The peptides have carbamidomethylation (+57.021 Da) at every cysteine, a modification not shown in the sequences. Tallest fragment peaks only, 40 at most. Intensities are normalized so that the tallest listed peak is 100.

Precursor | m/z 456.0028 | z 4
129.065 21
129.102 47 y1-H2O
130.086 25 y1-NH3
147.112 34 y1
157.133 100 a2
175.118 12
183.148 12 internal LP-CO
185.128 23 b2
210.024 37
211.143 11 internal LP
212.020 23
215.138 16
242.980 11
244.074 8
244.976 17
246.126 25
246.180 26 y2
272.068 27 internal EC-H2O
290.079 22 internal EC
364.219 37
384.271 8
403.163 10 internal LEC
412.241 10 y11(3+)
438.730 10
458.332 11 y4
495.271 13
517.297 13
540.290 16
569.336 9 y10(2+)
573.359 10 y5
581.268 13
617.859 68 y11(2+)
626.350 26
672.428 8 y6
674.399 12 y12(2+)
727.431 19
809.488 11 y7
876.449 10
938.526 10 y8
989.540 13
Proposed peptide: ALECLPAKEHVDVIVK, 0.99
Elemental formula: C81H137N21O24S; Precursor error: -2.5 ppm; Cleavages seen: 11 of 15; Species: Mus musculus

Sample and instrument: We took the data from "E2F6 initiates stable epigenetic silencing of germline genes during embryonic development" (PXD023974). The sample material stems from Mus musculus. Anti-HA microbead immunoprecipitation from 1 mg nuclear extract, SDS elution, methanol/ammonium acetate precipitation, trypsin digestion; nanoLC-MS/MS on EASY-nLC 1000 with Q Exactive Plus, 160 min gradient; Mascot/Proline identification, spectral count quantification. The experiment used Q Exactive Plus as its mass spectrometer.